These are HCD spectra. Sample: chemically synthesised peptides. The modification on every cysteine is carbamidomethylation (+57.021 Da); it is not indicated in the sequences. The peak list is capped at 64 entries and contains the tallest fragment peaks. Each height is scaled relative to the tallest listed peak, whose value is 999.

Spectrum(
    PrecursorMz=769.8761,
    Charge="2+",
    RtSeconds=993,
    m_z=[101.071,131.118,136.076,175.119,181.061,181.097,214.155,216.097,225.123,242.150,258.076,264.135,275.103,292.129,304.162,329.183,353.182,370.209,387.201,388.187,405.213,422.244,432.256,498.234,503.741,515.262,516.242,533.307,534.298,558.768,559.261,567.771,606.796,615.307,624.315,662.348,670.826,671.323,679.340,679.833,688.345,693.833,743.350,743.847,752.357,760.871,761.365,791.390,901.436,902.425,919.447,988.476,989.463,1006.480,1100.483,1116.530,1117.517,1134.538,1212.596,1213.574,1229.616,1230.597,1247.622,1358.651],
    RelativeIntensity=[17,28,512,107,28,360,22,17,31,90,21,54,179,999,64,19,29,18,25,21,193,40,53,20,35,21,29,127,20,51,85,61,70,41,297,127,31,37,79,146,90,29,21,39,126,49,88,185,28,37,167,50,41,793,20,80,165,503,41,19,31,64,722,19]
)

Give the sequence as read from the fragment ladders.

Since the precursor at m/z 769.8761 has charge 2+, its neutral mass is 1537.738 Da.

y series, read from the C-terminus, beginning at water plus a proton (19.018):
y1 175.119: +156.101 = R
y2 304.162: +129.043 = E
y3 432.256: +128.094 = K
y4 533.307: +101.051 = T
y5 662.348: +129.041 = E
y6 791.390: +129.042 = E
y7 919.447: +128.057 = Q
y8 1006.480: +87.033 = S
y9 1134.538: +128.058 = Q
y10 1247.622: +113.084 = L/I
Delta mass, final y ion to intact peptide (MH+): 291.12 = a gap, perhaps Q + Y

The b ladder begins at 1.007 (a proton) and is read from the N-terminus:
b2 292.129: +291.122 = a gap, perhaps Q + Y
b3 405.213: +113.084 = L/I

Putting the steps together: <291.122>LQSQEETKER. This is not a full sequence. L = Leu or Ile.

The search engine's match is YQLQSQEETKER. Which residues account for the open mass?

291.122: YQ, 291.122 by calculation
Calculated mass 1537.737 Da; observed 1537.738 Da.

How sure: 99%
Labelled peaks:
175.119  y1
304.162  y2
432.256  y3
533.307  y4
662.348  y5
791.390  y6
919.447  y7
1006.480  y8
503.741  y8(2+)
1134.538  y9
567.771  y9(2+)
1247.622  y10
624.315  y10(2+)
688.345  y11(2+)
292.129  b2
405.213  b3
901.436  y7-18
902.425  y7-17
988.476  y8-18
1116.530  y9-18
1117.517  y9-17
558.768  y9-18(2+)
559.261  y9-17(2+)
1229.616  y10-18
1230.597  y10-17
615.307  y10-18(2+)
1358.651  y11-17
679.340  y11-18(2+)
679.833  y11-17(2+)
275.103  b2-17
387.201  b3-18
388.187  b3-17
515.262  b4-18
516.242  b4-17
264.135  a2
760.871  precursor-18(2+)
761.365  precursor-17(2+)
214.155  QL-28 internal
216.097  QS internal
242.150  QL internal
329.183  LQS internal
370.209  QLQ internal
101.071  immonium Q
136.076  immonium Y